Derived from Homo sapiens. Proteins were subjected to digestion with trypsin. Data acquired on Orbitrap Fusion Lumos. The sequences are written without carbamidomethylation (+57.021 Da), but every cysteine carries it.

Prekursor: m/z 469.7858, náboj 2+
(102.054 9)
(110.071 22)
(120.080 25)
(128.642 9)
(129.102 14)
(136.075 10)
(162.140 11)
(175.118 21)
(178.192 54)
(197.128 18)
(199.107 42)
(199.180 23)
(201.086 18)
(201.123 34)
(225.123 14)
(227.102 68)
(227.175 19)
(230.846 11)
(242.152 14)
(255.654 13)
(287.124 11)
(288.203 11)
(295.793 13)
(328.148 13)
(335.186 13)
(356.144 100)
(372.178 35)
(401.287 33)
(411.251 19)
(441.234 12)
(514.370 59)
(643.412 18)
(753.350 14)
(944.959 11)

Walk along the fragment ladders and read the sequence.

Taking the precursor at m/z 469.7858 with its charge of 2+, we get a neutral mass of 937.557 Da.

y ions in order from the C-terminus, measured from water plus a proton (19.018):
y1 175.118: +156.100 = R
y2 288.203: +113.085 = L/I
y3 401.287: +113.084 = L/I
y4 514.370: +113.083 = L/I
y5 643.412: +129.042 = E
Final y -> MH+: 295.15 = residues left unassigned

Result: [295.15 Da]ELLLR, incomplete where a mass is shown. Leu and Ile weigh the same, so both are written L.

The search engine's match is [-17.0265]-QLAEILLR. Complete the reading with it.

[-17.0265]-QLA accounts for the 295.15 gap (calc. 295.153).
The whole peptide comes to 937.560 Da, against 937.557 measured.

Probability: 0.99
Labelled peaks:
| m/z | ion |
|---|---|
| 175.118 | y1 |
| 288.203 | y2 |
| 401.287 | y3 |
| 514.370 | y4 |
| 643.412 | y5 |
| 225.123 | b2 |
| 197.128 | a2 |
| 102.054 | Imm-E |